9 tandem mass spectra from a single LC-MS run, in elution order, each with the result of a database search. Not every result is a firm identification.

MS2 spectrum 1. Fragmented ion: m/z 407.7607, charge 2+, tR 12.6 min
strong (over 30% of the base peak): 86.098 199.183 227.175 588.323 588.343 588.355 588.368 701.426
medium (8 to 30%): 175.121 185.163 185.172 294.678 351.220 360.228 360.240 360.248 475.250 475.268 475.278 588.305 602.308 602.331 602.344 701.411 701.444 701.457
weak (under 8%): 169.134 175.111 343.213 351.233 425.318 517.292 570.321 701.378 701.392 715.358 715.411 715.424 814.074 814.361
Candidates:
#1 ILLDGKR | very high, 99%
Error: -0.5 ppm | From protein: Small ribosomal subunit protein uS7 (rpsG, A0A423V2N0) | Protein's organism: Streptomyces globisporus | Residues whose order the peaks leave open: G5-K6
Ion assignments: 175.121 -> y_1; 360.240 -> y_3; 475.268 -> y_4; 588.343 -> y_5; 294.678 -> y_5 2+; 701.426 -> y_6; 351.220 -> y_6 2+; 227.175 -> b_2; 343.213 -> y_3-NH3; 199.183 -> a_2; 86.098 -> immonium L/I

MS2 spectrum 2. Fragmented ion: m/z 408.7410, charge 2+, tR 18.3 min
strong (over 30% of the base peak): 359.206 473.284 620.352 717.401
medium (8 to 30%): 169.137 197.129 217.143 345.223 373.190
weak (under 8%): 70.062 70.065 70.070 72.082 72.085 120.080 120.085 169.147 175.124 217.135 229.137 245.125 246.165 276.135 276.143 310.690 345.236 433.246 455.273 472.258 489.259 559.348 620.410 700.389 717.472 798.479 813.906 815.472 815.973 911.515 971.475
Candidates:
#1 VPFQVAR | very high, 98%
Error: +2.5 ppm | From protein: Small ribosomal subunit protein uS4 (rpsD, A0A423UTC8) | Protein's organism: Streptomyces globisporus | Residues whose order the peaks leave open: V5-R7
Ion assignments: 345.223 -> y_3; 473.284 -> y_4; 620.352 -> y_5; 717.401 -> y_6; 359.206 -> y_6 2+; 197.129 -> b_2; 472.258 -> b_4; 455.273 -> y_4-H2O; 276.135 -> internal FQ; 373.190 -> internal PFQ; 70.065 -> immonium P; 72.082 -> immonium V; 120.080 -> immonium F

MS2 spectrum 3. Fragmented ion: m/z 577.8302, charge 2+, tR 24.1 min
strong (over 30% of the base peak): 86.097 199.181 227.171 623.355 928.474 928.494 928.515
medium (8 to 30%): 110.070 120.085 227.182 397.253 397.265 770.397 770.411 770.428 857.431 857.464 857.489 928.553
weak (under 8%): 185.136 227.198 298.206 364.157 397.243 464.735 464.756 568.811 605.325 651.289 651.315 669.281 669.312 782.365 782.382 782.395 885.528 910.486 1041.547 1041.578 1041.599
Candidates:
#1 IIASFPEHLK | very high, 99%
Error: -3.2 ppm | Residues whose order the peaks leave open: P6-E7, H8-K10
Ion assignments: 397.253 -> y_3; 623.355 -> y_5; 770.428 -> y_6; 857.464 -> y_7; 928.494 -> y_8; 464.756 -> y_8 2+; 1041.578 -> y_9; 227.171 -> b_2; 910.486 -> y_8-H2O; 199.181 -> a_2; 86.097 -> immonium L/I; 110.070 -> immonium H

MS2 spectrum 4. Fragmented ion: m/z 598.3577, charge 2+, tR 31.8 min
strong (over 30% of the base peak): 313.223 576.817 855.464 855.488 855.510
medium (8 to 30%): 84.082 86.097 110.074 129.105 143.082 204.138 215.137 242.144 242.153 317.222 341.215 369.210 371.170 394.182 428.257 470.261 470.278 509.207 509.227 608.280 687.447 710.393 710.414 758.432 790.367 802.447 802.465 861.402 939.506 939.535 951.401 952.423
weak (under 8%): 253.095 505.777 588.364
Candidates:
#1 LAGVPGALSAAIR | low, 60%
Ion assignments: 855.510 -> y_9; 428.257 -> y_9 2+; 242.153 -> b_3; 341.215 -> b_4; 313.223 -> a_4; 86.097 -> immonium L/I

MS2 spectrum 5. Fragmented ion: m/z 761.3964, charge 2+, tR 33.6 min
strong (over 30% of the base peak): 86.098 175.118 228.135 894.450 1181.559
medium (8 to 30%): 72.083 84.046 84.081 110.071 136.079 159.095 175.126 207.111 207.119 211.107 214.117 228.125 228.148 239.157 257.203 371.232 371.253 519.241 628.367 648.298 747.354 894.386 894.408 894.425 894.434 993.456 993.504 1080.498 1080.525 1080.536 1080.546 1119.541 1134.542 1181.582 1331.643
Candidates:
#1 INLTSVFVEDQEK | very high, 99%
Error: +3.9 ppm | From protein: VOC domain-containing protein (SGL43_06075, A0ABM9H5V0) | Protein's organism: Streptomyces globisporus | Residues whose order the peaks leave open: I1-N2, V8-E9, D10-K13
Ion assignments: 519.241 -> y_4; 747.354 -> y_6; 894.425 -> y_7; 993.504 -> y_8; 1080.525 -> y_9; 1181.559 -> y_10; 228.135 -> b_2; 628.367 -> b_6; 211.107 -> b_2-NH3; 72.083 -> immonium V; 84.046 -> immonium E-H2O; 84.081 -> immonium K-NH3; 86.098 -> immonium L/I

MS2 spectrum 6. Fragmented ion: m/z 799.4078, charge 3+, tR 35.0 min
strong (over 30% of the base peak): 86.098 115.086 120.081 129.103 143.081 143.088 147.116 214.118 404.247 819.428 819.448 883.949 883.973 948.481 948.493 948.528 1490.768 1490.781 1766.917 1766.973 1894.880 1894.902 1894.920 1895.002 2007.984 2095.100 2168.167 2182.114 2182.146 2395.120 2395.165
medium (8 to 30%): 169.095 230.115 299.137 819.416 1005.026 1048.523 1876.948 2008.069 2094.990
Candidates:
#1 AAASSIEEFTSGGFRPVIGDASVK | high, 90%
Error: -0.2 ppm | Residues whose order the peaks leave open: T10-D20, A21-K24
Ion assignments: 404.247 -> y_4; 1490.781 -> y_15; 819.428 -> y_16 2+; 1766.917 -> y_17; 883.949 -> y_17 2+; 948.481 -> y_18 2+; 1005.026 -> y_19 2+; 1048.523 -> y_20 2+; 143.081 -> b_2; 214.118 -> b_3; 129.103 -> y_1-H2O; 115.086 -> a_2; 86.098 -> immonium L/I; 120.081 -> immonium F

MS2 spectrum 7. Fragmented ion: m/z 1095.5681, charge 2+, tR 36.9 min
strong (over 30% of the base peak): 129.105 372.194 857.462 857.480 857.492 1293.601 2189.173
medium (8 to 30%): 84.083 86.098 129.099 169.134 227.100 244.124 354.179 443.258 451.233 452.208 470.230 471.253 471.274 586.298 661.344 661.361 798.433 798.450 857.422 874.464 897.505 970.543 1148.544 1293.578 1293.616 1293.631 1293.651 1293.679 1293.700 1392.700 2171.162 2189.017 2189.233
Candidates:
#1 DKQVDVLVC(cam)YLPVGSEVAAK | high, 90%
Error: -8.5 ppm | Residues whose order the peaks leave open: D1-Q3, D5-L7, C9-Y10, P12-V13, G14-K20
Ion assignments: 661.344 -> y_7; 857.480 -> y_9; 970.543 -> y_10; 1293.651 -> y_12; 1392.700 -> y_13; 372.194 -> b_3; 471.253 -> b_4; 798.433 -> b_7; 897.505 -> b_8; 227.100 -> b_2-NH3; 354.179 -> b_3-H2O; 443.258 -> a_4; 86.098 -> immonium L/I

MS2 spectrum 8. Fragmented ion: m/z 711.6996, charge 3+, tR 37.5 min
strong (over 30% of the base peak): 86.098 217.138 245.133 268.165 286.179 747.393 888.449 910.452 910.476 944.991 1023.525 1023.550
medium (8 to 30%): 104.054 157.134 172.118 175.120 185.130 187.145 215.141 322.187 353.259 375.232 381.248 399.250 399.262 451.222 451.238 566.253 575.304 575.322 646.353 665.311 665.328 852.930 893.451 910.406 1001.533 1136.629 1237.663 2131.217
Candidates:
#1 MLIAQRPSLTEEVVDEFR | very high, 99%
Error: -7.8 ppm | From protein: DNA-directed RNA polymerase subunit alpha (rpoA, A0A2U8NMM2) | Protein's organism: Streptomyces globisporus | Residues whose order the peaks leave open: Q5-E11, E12-V13
Ion assignments: 175.120 -> y_1; 322.187 -> y_2; 451.222 -> y_3; 566.253 -> y_4; 665.328 -> y_5; 893.451 -> y_7; 852.930 -> y_14 2+; 888.449 -> y_15 2+; 944.991 -> y_16 2+; 1001.533 -> y_17 2+; 245.133 -> b_2; 217.138 -> a_2; 86.098 -> immonium L/I; 104.054 -> immonium M
Another precursor seems to contribute: LATILYTAAESLR, charge 2, m/z 711.40; its peaks: 185.130 -> b_2; 375.232 -> y_3; 399.262 -> b_4; 646.353 -> y_6; 1023.550 -> y_9; 1136.629 -> y_10

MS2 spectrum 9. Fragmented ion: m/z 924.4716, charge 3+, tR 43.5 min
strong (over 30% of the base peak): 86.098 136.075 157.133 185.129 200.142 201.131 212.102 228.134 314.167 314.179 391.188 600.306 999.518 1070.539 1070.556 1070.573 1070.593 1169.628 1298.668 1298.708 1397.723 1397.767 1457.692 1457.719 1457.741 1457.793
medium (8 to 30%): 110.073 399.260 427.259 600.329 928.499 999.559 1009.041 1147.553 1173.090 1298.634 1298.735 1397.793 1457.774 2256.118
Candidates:
#1 ALELAQEYDLDLVEVAATARPPVC(cam)K | high, 90%
Error: -10.2 ppm | From protein: Translation initiation factor IF-3 (infC, A0ABN8V945) | Protein's organism: Streptomyces globisporus | Residues whose order the peaks leave open: A1-L2, A5-E7, Y8-L12, T18-R20, P21-K25
Ion assignments: 600.306 -> y_5; 928.499 -> y_8; 999.559 -> y_9; 1070.573 -> y_10; 1169.628 -> y_11; 1298.708 -> y_12; 1397.767 -> y_13; 1009.041 -> y_18 2+; 1173.090 -> y_21 2+; 185.129 -> b_2; 314.167 -> b_3; 427.259 -> b_4; 2256.118 -> y_20-H2O; 157.133 -> a_2; 399.260 -> a_4; 86.098 -> immonium L/I; 136.075 -> immonium Y

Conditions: Origin (species): Streptomyces globisporus. Peptides were produced with trypsin as the protease. Mass spectrometer used: TripleTOF 5600.